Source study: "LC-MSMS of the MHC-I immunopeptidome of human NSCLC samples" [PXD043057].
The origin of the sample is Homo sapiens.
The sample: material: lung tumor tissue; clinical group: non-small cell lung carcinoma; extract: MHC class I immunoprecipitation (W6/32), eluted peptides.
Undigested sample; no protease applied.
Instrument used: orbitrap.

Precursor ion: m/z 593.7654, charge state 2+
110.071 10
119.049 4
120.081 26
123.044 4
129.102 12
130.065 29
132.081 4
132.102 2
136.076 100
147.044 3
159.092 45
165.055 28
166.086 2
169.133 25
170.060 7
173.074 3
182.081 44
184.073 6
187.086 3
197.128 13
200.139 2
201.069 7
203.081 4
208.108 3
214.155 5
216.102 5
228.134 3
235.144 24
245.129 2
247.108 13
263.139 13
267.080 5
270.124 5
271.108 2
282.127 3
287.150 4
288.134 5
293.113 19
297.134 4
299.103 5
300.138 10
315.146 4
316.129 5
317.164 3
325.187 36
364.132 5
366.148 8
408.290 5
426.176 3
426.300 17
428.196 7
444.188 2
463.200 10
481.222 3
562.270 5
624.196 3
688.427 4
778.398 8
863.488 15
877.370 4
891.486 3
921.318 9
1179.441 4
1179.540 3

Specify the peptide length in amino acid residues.
Number of residues: 9.

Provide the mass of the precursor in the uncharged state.
That works out to 1185.516 Da: (m/z − 1.00728) × 2.

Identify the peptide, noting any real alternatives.
- VYCPVQWEY 99%

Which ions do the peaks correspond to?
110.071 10 unassigned
119.049 4 unassigned
120.081 26 unassigned
123.044 4 unassigned
129.102 12 unassigned
130.065 29 unassigned
132.081 4 unassigned
132.102 2 unassigned
136.076 100 immonium Y
147.044 3 unassigned
159.092 45 immonium W
165.055 28 unassigned
166.086 2 unassigned
169.133 25 unassigned
170.060 7 unassigned
173.074 3 unassigned
182.081 44 y1+
184.073 6 unassigned
187.086 3 unassigned
197.128 13 unassigned
200.139 2 unassigned
201.069 7 unassigned
203.081 4 unassigned
208.108 3 unassigned
214.155 5 unassigned
216.102 5 unassigned
228.134 3 unassigned
235.144 24 a2+
245.129 2 b2-H2O+
247.108 13 unassigned
263.139 13 b2+
267.080 5 unassigned
270.124 5 unassigned
271.108 2 unassigned
282.127 3 unassigned
287.150 4 unassigned
288.134 5 unassigned
293.113 19 y2-H2O+
297.134 4 unassigned
299.103 5 unassigned
300.138 10 internal-CPV
315.146 4 unassigned
316.129 5 unassigned
317.164 3 unassigned
325.187 36 internal-PVQ
364.132 5 internal-YCP
366.148 8 b3+
408.290 5 unassigned
426.176 3 internal-QWE-H2O
426.300 17 unassigned
428.196 7 internal-CPVQ
444.188 2 internal-QWE
463.200 10 b4+
481.222 3 unassigned
562.270 5 b5+
624.196 3 unassigned
688.427 4 unassigned
778.398 8 unassigned
863.488 15 unassigned
877.370 4 unassigned
891.486 3 unassigned
921.318 9 unassigned
1179.441 4 unassigned
1179.540 3 unassigned

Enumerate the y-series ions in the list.
y1.

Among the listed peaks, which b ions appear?
b2, b3, b4 and b5.

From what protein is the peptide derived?
Glutamine--tRNA ligase (QARS1, P47897), residues 476 to 484.

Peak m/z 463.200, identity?
The peak at m/z 463.200 is b4+: the first 4 residues (VYCP), charge 1+.